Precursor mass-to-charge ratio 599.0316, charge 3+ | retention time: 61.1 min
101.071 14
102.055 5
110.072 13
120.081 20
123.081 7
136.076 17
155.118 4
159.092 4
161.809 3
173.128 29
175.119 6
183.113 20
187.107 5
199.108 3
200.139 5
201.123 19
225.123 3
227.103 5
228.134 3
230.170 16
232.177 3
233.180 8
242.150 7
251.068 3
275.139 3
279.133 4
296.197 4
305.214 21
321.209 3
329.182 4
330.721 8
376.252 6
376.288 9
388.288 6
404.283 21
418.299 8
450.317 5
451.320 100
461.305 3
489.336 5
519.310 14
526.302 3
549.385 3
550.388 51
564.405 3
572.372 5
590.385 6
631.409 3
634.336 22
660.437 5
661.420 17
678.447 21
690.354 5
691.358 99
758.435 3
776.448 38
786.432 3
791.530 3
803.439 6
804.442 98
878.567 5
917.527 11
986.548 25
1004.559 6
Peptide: [TMTpro]-VDDGLISLQVK[TMTpro], 0.99
Modifications: a TMTpro tag on the N-terminus and a TMTpro tag on K11 | Elemental formula: C68[13C]14H141N15[15N]4O24 | Theoretical neutral mass: 1794.0748 Da | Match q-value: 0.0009 | Protein: Pyruvate kinase PKM (PKM, P14618) | Position in protein: 176-186 | Neutral mass: 1794.073 Da | Cleavage: one end was not made by the enzyme | Stretches of unproven order: none
What each peak is: imm. Q (101.071), IS-CO internal (173.128), IS-H2O internal (183.113), QV-CO internal (200.139), IS internal (201.123), QV internal (228.134), LQ internal (242.150), tag ion (305.214), SLQ internal (329.182), a1 (376.288), b1 (404.283), y1 (451.320), b2 (519.310), y2 (550.388), y8-H2O²⁺ (572.372), b3 (634.336), y3-H2O (660.437), y3-NH3 (661.420), y3 (678.447), b4 (691.358), a5 (776.448), b5-H2O (786.432), y4 (791.530), b5 (804.442), y5 (878.567), b6 (917.527), b7-H2O (986.548), b7 (1004.559)

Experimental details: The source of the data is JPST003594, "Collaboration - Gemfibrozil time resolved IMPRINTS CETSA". Sample organism: Homo sapiens. The sample: strain: PC3; fraction: 12. Protein cleavage by trypsin. Note that the data were acquired on Q Exactive with HCD fragmentation.